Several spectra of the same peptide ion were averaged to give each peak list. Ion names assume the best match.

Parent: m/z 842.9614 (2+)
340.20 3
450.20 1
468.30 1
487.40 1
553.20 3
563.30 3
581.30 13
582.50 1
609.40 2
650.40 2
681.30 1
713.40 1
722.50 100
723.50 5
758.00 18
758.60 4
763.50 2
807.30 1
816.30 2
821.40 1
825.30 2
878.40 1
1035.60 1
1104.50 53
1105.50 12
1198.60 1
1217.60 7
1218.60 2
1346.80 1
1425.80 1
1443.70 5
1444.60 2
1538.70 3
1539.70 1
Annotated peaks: y4 487.40; y6 +LY 763.50; y9 +PED 1104.50; y10 +L 1217.60; y12 +PE 1443.70; y12^2+ 722.50; y13^2+ +A 758.00; b6 581.30; b10 1035.60; b11 +Y 1198.60; b14 +NLI 1538.70; b6-H2O 563.30; y9 isotope 1105.50; y10 isotope 1218.60; y12 isotope 1444.60; b14 isotope 1539.70
First choice: GLAPELPEDLYNLIK [very strong, 99%]
Molecular formula: C78H125N17O24
Monoisotopic mass: 1683.9083 Da
Intensity explained: 87%
Backbone bonds with an ion: 8 of 14
Species: Schizosaccharomyces pombe

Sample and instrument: The sample was prepared from Schizosaccharomyces pombe. Ion dissociation was performed by CID. MS2 resolution: low (0.5 m/z tolerance).